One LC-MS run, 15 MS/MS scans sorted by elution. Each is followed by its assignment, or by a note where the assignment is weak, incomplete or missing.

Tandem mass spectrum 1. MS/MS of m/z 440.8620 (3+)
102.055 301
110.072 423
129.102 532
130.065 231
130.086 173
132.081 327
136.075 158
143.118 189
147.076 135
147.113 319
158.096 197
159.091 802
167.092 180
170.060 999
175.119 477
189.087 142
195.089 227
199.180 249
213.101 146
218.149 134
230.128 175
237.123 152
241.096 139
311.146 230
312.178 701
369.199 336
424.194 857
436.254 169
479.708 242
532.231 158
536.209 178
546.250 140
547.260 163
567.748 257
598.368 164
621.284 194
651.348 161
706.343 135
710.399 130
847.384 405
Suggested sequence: WASEPEH(+57.02)DHR
Est. probability: 0.45
Close rivals: WASEPEHDH(+57.02)R (0.15); WASEPEHD(+57.02)HR (0.10)
The fragments leave the site open.
Observed mass: 1319.564 Da
Peak assignments (top candidate): 102.06 -> Imm-E; 110.07 -> Imm-H; 159.09 -> Imm-W; 175.12 -> y1; 230.13 -> a2; 311.15 -> y4 2+; 312.18 -> y2; 424.19 -> y6 2+; 479.71 -> y7-H2O 2+; 532.23 -> y8 2+; 536.21 -> internal-PEH(+57.02)D; 567.75 -> y9 2+; 621.28 -> y4; 847.38 -> y6

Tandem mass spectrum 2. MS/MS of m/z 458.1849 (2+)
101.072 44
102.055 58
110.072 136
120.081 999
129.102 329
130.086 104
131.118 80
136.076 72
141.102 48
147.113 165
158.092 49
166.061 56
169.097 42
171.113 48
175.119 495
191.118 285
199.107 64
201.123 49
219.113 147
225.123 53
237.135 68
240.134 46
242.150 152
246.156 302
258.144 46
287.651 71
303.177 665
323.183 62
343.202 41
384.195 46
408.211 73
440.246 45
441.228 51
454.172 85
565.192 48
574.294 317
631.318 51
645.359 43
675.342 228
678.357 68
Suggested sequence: FADQC(+47.98)GAR
Est. probability: 0.90
PTMs: trioxidation on C5; Formula: C35H54N12O15S; Theoretical neutral mass: 914.3552 Da; Observed mass: 914.355 Da; Order not fixed by the main ion series: F1-A2, D3-Q4
Peak assignments: 101.07 -> Imm-Q; 120.08 -> Imm-F; 158.09 -> y1-NH3; 175.12 -> y1; 191.12 -> a2; 219.11 -> b2; 246.16 -> y2; 303.18 -> y3; 454.17 -> y4

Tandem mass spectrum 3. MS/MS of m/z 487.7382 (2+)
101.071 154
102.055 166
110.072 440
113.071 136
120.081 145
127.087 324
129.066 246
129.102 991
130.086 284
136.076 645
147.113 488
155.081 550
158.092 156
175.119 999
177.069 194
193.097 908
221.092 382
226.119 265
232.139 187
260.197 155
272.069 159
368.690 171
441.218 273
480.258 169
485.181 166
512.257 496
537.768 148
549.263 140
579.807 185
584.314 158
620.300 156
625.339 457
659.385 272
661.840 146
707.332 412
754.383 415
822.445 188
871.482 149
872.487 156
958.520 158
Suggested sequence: GYELAHQ(+0.98)R
Est. probability: 0.98
PTMs: deamidation on Q7; Formula: C42H63N13O14; Theoretical neutral mass: 973.4617 Da; Protein match: Glutathione hydrolase 1 proenzyme (Ggt1, Q60928); Observed mass: 973.462 Da; Order not fixed by the main ion series: G1-Y2, H6-Q7
Peak assignments: 102.06 -> Imm-E; 110.07 -> Imm-H; 136.08 -> Imm-Y; 158.09 -> y1-NH3; 175.12 -> y1; 193.10 -> a2; 221.09 -> b2; 368.69 -> y6-H2O 2+; 441.22 -> y3; 512.26 -> y4; 625.34 -> y5; 754.38 -> y6

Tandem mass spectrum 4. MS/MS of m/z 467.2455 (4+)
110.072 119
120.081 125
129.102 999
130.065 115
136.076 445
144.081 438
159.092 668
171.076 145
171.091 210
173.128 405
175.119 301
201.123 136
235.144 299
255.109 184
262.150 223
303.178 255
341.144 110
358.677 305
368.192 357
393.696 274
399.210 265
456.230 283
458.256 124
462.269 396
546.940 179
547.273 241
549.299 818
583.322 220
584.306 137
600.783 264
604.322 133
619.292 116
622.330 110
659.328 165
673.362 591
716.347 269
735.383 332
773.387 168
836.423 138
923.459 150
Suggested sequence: VKTDRPLPENPYH(+57.02)SR
Est. probability: 0.70
Observed mass: 1864.953 Da
Peak assignments: 110.07 -> Imm-H; 136.08 -> Imm-Y; 175.12 -> y1; 262.15 -> y2; 303.18 -> b8 3+; 341.14 -> internal-PEN; 358.68 -> y5 2+; 456.23 -> y3; 546.94 -> y13 3+; 547.27 -> y13 3+ 13C; 583.32 -> b5-NH3; 619.29 -> y4; 716.35 -> y5

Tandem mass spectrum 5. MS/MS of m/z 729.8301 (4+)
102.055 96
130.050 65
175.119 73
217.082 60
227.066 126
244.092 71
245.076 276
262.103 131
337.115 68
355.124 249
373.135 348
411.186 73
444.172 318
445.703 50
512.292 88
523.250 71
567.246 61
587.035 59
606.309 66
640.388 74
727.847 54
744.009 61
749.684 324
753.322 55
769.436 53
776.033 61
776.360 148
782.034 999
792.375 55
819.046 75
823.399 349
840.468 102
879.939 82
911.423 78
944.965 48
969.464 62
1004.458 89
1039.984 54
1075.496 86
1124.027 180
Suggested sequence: (+27.99)-SEQAEPPAAADTHEAGDQNEAEKSHLR
Est. probability: 0.90
PTMs: formylation on the N-terminus; Formula: C118H182N38O49; Theoretical neutral mass: 2915.2918 Da; Protein match: Na(+)/H(+) exchange regulatory cofactor NHE-RF1 (Nherf1, P70441); Observed mass: 2915.291 Da; Order not fixed by the main ion series: S1-E2, A10-D11, T12-H13, A15-D17, Q18-E20, S24-L26
Peak assignments: 102.06 -> Imm-E; 175.12 -> y1; 217.08 -> a2; 227.07 -> b2-H2O; 244.09 -> internal-DQ; 245.08 -> b2; 355.12 -> b3-H2O; 373.14 -> b3; 444.17 -> b4; 512.29 -> y4; 523.25 -> internal-PPAAAD; 606.31 -> y10 2+; 640.39 -> y5; 727.85 -> y13 2+; 749.68 -> y21 3+; 769.44 -> y6; 782.03 -> y22 3+; 792.38 -> y14 2+; 840.47 -> y7; 911.42 -> y16 2+; 1004.46 -> y18 2+; 1039.98 -> y19 2+; 1075.50 -> y20 2+; 1124.03 -> y21 2+

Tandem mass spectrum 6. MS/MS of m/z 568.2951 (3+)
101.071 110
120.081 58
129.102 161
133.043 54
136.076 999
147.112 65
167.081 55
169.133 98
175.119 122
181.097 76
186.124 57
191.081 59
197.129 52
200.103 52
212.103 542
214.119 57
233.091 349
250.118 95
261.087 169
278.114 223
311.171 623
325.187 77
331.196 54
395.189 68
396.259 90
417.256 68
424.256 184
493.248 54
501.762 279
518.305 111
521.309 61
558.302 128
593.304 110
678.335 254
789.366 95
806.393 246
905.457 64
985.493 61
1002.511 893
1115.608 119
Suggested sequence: YNPNVLPVQC(+57.02)TGK(+57.02)R
Est. probability: 0.75
Observed mass: 1701.863 Da
Peak assignments: 101.07 -> Imm-Q; 133.04 -> Imm-C(cam); 136.08 -> Imm-Y; 169.13 -> internal-PV-CO; 175.12 -> y1; 186.12 -> internal-NV-CO; 197.13 -> internal-PV; 212.10 -> internal-NP; 214.12 -> internal-NV; 250.12 -> a2; 261.09 -> b2-NH3; 278.11 -> b2; 311.17 -> internal-PNV; 325.19 -> internal-PVQ; 395.19 -> y6-NH3 2+; 417.26 -> y3; 424.26 -> internal-PNVL; 493.25 -> y8-NH3 2+; 501.76 -> y8 2+; 518.31 -> y4; 521.31 -> internal-PNVLP; 558.30 -> y9 2+; 678.34 -> y5; 789.37 -> y6-NH3; 806.39 -> y6; 905.46 -> y7; 985.49 -> y8-NH3; 1002.51 -> y8; 1115.61 -> y9

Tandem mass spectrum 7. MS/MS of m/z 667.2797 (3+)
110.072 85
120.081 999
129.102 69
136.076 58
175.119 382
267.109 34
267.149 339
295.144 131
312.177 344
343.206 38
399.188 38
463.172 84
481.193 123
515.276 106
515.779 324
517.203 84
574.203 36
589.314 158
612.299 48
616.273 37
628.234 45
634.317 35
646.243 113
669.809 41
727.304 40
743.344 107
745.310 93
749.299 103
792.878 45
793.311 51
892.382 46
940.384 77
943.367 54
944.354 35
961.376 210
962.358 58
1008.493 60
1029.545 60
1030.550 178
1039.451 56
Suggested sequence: FFESYHEVPDGTQC(+47.98)HR
Est. probability: 0.90
PTMs: trioxidation on C14; Formula: C86H118N24O30S; Theoretical neutral mass: 1998.8166 Da; Protein match: NADH dehydrogenase [ubiquinone] 1 alpha subcomplex subunit 11 (Ndufa11, Q9D8B4); Observed mass: 1998.817 Da; Order not fixed by the main ion series: E3-S4, Y5-E7, P9-D10, G11-Q13
Peak assignments: 110.07 -> Imm-H; 120.08 -> Imm-F; 136.08 -> Imm-Y; 175.12 -> y1; 267.11 -> internal-HE; 267.15 -> a2; 295.14 -> b2; 312.18 -> y2; 463.17 -> y3; 481.19 -> y8 2+; 517.20 -> internal-ESYH; 574.20 -> y4-NH3; 745.31 -> y12 2+; 749.30 -> y6; 940.38 -> b7; 943.37 -> y8-H2O; 944.35 -> y8-NH3; 961.38 -> y8; 1039.45 -> b8

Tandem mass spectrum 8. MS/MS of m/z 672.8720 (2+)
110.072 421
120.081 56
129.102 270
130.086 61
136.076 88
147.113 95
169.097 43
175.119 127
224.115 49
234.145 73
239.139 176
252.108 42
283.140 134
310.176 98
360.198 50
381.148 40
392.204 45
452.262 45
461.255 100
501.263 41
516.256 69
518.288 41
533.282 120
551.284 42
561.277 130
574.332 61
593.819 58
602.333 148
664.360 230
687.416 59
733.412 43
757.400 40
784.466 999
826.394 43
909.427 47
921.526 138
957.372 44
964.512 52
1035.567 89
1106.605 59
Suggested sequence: (+27.99)-LPANHPLLTGQR
Est. probability: 0.90
PTMs: formylation on the N-terminus; Formula: C59H97N19O17; Theoretical neutral mass: 1343.7310 Da; Protein match: V-type proton ATPase catalytic subunit A (Atp6v1a, P50516); Observed mass: 1343.729 Da; Order not fixed by the main ion series: L8-T9, G10-Q11
Peak assignments: 110.07 -> Imm-H; 169.10 -> internal-PA; 175.12 -> y1; 224.12 -> internal-NH-CO; 239.14 -> b2; 252.11 -> internal-NH; 283.14 -> internal-PAN; 310.18 -> b3; 360.20 -> y3; 452.26 -> y8-H2O 2+; 518.29 -> y9 2+; 533.28 -> a5; 561.28 -> b5; 574.33 -> y5; 593.82 -> y11-NH3 2+; 602.33 -> y11 2+; 664.36 -> precursor-NH3 2+; 687.42 -> y6; 784.47 -> y7; 921.53 -> y8; 1035.57 -> y9; 1106.61 -> y10

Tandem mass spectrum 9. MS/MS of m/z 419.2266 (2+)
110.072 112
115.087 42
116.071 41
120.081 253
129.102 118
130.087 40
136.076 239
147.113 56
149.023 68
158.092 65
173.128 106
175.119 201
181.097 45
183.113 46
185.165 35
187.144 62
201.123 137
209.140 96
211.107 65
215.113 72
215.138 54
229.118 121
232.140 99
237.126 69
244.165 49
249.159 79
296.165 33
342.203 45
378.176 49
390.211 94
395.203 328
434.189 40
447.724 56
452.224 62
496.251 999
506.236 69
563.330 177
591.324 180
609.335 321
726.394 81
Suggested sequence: (+27.99)-SLLTYGR
Est. probability: 0.85
PTMs: formylation on the N-terminus; Formula: C37H60N10O12; Theoretical neutral mass: 836.4392 Da; Protein match: Cytochrome b-c1 complex subunit 1, mitochondrial (Uqcrc1, Q9CZ13); Observed mass: 836.439 Da; Order not fixed by the main ion series: S1-L2
Peak assignments: 136.08 -> Imm-Y; 158.09 -> y1-NH3; 175.12 -> y1; 187.14 -> internal-LT-CO; 201.12 -> a2; 211.11 -> b2-H2O; 215.11 -> y2-NH3; 215.14 -> internal-LT; 229.12 -> b2; 232.14 -> y2; 296.17 -> y5-H2O 2+; 342.20 -> b3; 378.18 -> y3-NH3; 395.20 -> y3; 496.25 -> y4; 591.32 -> y5-H2O; 609.34 -> y5

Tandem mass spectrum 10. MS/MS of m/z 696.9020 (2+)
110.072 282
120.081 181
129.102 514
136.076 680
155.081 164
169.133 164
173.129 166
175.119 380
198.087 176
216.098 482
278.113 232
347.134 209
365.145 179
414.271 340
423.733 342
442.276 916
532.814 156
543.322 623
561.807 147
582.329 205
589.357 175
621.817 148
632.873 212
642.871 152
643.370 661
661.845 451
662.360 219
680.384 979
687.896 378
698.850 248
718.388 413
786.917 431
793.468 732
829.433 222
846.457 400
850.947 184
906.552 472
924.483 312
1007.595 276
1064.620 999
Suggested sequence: GASLGTLLHTPGLR
Est. probability: 0.99
PTMs: none; Formula: C61H105N19O18; Theoretical neutral mass: 1391.7885 Da; Protein match: Solute carrier family 22 member 12 (Slc22a12, Q8CFZ5); Observed mass: 1391.789 Da; Termini: one end was not made by the enzyme; Order not fixed by the main ion series: G1-A2, P11-L13
Peak assignments: 110.07 -> Imm-H; 155.08 -> internal-PG; 175.12 -> y1; 198.09 -> b3-H2O; 216.10 -> b3; 442.28 -> y4; 532.81 -> y10 2+; 543.32 -> y5; 582.33 -> b7-H2O; 589.36 -> y11 2+; 632.87 -> y12 2+; 680.38 -> y6; 687.90 -> precursor-H2O 2+; 793.47 -> y7; 906.55 -> y8; 1007.60 -> y9; 1064.62 -> y10

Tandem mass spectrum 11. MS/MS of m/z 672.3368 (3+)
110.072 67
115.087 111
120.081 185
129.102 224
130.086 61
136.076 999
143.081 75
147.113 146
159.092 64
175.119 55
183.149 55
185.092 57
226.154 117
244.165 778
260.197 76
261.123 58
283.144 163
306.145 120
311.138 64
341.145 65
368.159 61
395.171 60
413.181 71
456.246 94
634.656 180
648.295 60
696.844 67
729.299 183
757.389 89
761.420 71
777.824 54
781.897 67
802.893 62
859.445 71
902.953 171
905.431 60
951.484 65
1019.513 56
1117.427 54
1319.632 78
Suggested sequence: AAYFGIYDTAK(+57.02)GMLPDPK
Est. probability: 0.30
Close rivals: AAYFGIYD(+57.02)TAKGMLPDPK (0.10)
The fragments leave the site open.
Observed mass: 2013.989 Da
Peak assignments (top candidate): 115.09 -> a2; 120.08 -> Imm-F; 129.10 -> y1-H2O; 130.09 -> y1-NH3; 136.08 -> Imm-Y; 143.08 -> b2; 147.11 -> y1; 226.15 -> y2-H2O; 244.17 -> y2; 283.14 -> internal-YF-CO; 306.15 -> b3; 311.14 -> internal-YF; 368.16 -> internal-YFG; 456.25 -> y4; 696.84 -> y12 2+; 757.39 -> y7; 781.90 -> y14 2+

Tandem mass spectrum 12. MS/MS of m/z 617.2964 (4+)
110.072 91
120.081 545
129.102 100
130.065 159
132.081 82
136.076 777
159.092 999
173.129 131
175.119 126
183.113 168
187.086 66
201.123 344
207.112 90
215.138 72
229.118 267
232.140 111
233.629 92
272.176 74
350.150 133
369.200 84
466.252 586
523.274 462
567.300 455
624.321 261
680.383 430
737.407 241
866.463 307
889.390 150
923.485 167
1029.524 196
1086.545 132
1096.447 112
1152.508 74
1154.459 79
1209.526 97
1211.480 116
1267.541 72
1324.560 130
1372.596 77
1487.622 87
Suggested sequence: unidentified
Observed mass: 2465.156 Da

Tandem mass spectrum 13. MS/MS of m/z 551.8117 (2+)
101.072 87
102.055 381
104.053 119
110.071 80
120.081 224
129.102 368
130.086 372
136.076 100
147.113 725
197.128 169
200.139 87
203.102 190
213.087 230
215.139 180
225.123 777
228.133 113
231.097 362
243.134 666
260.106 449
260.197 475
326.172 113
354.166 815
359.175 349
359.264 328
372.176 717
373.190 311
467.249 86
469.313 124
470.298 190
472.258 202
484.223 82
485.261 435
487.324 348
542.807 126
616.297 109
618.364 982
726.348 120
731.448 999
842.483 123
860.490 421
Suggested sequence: (+27.99)-ITELMQVLK
Est. probability: 0.90
PTMs: formylation on the N-terminus; Formula: C49H87N11O15S; Theoretical neutral mass: 1101.6104 Da; Protein match: ATP-binding cassette sub-family D member 3 (Abcd3, P55096); Observed mass: 1101.609 Da; Order not fixed by the main ion series: I1-T2
Peak assignments: 101.07 -> Imm-Q; 102.06 -> Imm-E; 104.05 -> Imm-M; 129.10 -> y1-H2O; 130.09 -> y1-NH3; 147.11 -> y1; 200.14 -> internal-QV-CO; 203.10 -> internal-TE-CO; 213.09 -> internal-TE-H2O; 215.14 -> a2; 225.12 -> b2-H2O; 228.13 -> internal-QV; 231.10 -> internal-TE; 243.13 -> b2; 260.11 -> internal-MQ; 260.20 -> y2; 354.17 -> b3-H2O; 359.18 -> internal-MQV; 359.26 -> y3; 372.18 -> b3; 373.19 -> internal-LMQ; 467.25 -> b4-H2O; 469.31 -> y4-H2O; 470.30 -> y4-NH3; 472.26 -> internal-LMQV; 485.26 -> b4; 487.32 -> y4; 542.81 -> precursor-H2O 2+; 616.30 -> b5; 618.36 -> y5; 726.35 -> b6-H2O; 731.45 -> y6; 842.48 -> y7-H2O; 860.49 -> y7

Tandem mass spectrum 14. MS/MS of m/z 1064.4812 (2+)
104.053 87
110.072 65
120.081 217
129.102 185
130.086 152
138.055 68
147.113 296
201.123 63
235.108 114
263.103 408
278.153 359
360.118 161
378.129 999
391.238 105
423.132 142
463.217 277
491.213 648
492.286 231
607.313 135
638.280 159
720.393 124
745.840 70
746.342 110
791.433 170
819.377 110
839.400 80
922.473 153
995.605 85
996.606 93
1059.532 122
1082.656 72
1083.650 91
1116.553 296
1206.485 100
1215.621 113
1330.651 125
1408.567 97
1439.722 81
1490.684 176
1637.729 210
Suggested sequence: (+27.99)-SFDIFC(+57.02)DVGHMALDTLMK
Est. probability: 0.85
PTMs: formylation on the N-terminus and carbamidomethylation on C6; Formula: C93H142N22O29S3; Theoretical neutral mass: 2126.9475 Da; Protein match: Cytochrome P450 4B1 (Cyp4b1, Q64462); Observed mass: 2126.948 Da; Order not fixed by the main ion series: S1-F2
Peak assignments: 104.05 -> Imm-M; 110.07 -> Imm-H; 120.08 -> Imm-F; 129.10 -> y1-H2O; 130.09 -> y1-NH3; 147.11 -> y1; 235.11 -> a2; 263.10 -> b2; 278.15 -> y2; 360.12 -> b3-H2O; 378.13 -> b3; 391.24 -> y3; 423.13 -> internal-FC(+57.02)D; 463.22 -> a4; 491.21 -> b4; 492.29 -> y4; 607.31 -> y5; 638.28 -> b5; 720.39 -> y6; 745.84 -> y13 2+; 746.34 -> y13 2+ 13C; 791.43 -> y7; 819.38 -> y14 2+; 922.47 -> y8; 1059.53 -> y9; 1116.55 -> y10; 1206.49 -> b10; 1215.62 -> y11; 1330.65 -> y12; 1408.57 -> b12; 1490.68 -> y13

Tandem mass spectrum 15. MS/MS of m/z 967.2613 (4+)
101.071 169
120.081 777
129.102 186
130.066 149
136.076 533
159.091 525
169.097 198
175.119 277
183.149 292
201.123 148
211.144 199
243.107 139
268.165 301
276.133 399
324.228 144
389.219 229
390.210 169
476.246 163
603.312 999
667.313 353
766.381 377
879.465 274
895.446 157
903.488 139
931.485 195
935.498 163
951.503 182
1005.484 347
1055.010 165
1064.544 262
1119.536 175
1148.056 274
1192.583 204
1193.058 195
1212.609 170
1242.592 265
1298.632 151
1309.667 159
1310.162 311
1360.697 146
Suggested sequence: FQLFQTVALVTPILWVTTQNMLENFSAAVPH(+57.02)HR
Est. probability: 0.20
Close rivals: FQLFQTVALVTPILWVTTQNMLENFSAAVPHH(+57.02)R (0.20)
The fragments leave the site open.
Observed mass: 3865.016 Da
Peak assignments (top candidate): 101.07 -> Imm-Q; 120.08 -> Imm-F; 159.09 -> Imm-W; 175.12 -> y1; 183.15 -> internal-PI-CO; 201.12 -> internal-TV; 211.14 -> internal-PI; 243.11 -> internal-QN; 268.17 -> internal-AVP; 276.13 -> b2; 324.23 -> internal-PIL; 389.22 -> b3; 476.25 -> internal-FQTV; 603.31 -> y4; 931.49 -> y8; 935.50 -> b8; 1005.48 -> y17 2+; 1055.01 -> y18 2+; 1148.06 -> y19 2+; 1192.58 -> y10; 1309.67 -> y22 2+; 1310.16 -> y22 2+ 13C

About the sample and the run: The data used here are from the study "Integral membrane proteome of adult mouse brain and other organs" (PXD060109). Taxonomy: Mus musculus. Label-free quantitative proteomics of integral membrane fractions from brain and other organs of adult wild-type mice, used to compare the abundance of calcium transport systems (PMCA, NCX, SERCA) across tissues. There is one run per tissue. Recorded for this sample: genotype: wild type; material: kidney; extract: integral membrane fraction (carbonate-extracted); time: adult. Enzymatic digestion was performed using trypsin.